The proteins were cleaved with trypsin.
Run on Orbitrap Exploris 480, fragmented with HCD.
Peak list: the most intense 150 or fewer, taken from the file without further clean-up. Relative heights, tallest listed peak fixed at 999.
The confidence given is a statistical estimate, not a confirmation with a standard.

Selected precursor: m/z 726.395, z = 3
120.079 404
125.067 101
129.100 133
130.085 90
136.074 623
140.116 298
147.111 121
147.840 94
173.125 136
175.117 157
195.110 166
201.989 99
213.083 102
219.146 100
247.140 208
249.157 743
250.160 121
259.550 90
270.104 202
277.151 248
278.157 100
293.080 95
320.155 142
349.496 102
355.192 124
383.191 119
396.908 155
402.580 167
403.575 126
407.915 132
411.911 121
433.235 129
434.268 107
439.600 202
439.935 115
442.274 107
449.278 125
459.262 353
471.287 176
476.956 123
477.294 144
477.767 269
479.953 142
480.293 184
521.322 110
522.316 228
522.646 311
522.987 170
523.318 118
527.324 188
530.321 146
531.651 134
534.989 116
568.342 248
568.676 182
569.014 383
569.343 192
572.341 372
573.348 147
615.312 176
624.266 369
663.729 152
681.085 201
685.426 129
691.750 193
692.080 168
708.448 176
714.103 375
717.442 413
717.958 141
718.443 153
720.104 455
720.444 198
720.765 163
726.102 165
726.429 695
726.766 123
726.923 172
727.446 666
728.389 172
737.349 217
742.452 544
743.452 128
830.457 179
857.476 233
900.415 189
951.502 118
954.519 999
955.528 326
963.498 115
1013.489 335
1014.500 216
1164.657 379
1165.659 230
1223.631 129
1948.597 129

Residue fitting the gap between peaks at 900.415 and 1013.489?
The residue matching the gap of 113.074 is leucine or isoleucine (L/I), residue mass 113.084.

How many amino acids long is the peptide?
Number of residues: 20.

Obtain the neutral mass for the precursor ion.
M = (m/z − 1.00728) × 3 = 2176.163 Da.

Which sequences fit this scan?
YILDSGHNLPLPDGLIINGR
Reliability: confident, 99%

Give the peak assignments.
954.52 [y9]; 249.16 [a2]; 136.07 [immonium Y]; 742.45 [y7]; 1164.66 [y11]; 572.34 [y5]; 459.26 [y4]; 1013.49 [b9]; 955.53 [y9 13C]; 477.77 [y9 2+]; 277.15 [b2]; 857.48 [y8]; 1165.66 [y11 13C]; 1014.50 [b9 13C]; 270.10 [int PDG]; 900.42 [b8]; 175.12 [y1]; 573.35 [y5 13C]; 1223.63 [b11]; 685.43 [y6]; 743.45 [y7 13C]; 250.16 [a2 13C]; 383.19 [int LPDG]; 278.16 [b2 13C]

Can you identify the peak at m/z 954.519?
m/z 954.519 is labelled y9, which refers to the last 9 residues (PDGLIINGR), charge 1+.

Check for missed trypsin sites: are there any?
It has none.

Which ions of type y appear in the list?
y1, y4, y5, y6, y7, y8, y9 and y11.

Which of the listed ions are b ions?
b2, b8, b9 and b11.